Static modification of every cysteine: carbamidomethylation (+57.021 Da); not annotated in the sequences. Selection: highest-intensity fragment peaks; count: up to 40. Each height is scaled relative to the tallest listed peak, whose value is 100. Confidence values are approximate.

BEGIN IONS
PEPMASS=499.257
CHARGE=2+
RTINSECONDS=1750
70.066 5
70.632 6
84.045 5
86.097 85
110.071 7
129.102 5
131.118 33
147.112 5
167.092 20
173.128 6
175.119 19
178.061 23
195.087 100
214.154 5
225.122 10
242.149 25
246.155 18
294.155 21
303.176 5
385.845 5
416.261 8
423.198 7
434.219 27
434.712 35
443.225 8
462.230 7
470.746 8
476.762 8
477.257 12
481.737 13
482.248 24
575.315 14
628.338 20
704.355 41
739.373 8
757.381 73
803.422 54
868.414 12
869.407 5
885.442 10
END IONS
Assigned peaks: 175.12 -> y1 +R, 246.16 -> y2 +A, 462.23 -> y4 +SE, 575.32 -> y5 +L, 704.36 -> y6 +E, 803.42 -> y7 +V, 470.75 -> y8^2 +H, 195.09 -> b2 +GH, 294.16 -> b3 +V, 423.20 -> b4 +E, 167.09 -> a2, 84.05 -> E-H2O immonium, 86.10 -> L/I immonium, 110.07 -> H immonium
Sequence: GHVELSEAR (confident, 99%)
PTMs: none | Elemental formula: C41H68N14O15 | Intensity explained: 51% | Source protein: Zinc finger CCCH-type antiviral protein 1-like (ZC3HAV1L, Q96H79) | Location: 28-36 | Protein's organism: Homo sapiens | Order not shown by the fragments: S6-E7

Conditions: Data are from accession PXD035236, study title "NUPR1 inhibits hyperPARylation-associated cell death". The specimen is from Homo sapiens. The sample: strain: MiaPaCa-2; material: cell lysate immunoprecipitate; treatment: control (complete DMEM); time: 24 h; extract: anti-GFP immunoprecipitation (GFP-Trap). Digestion was done with trypsin. Mass spectrometer Q Exactive Plus, fragmentation HCD.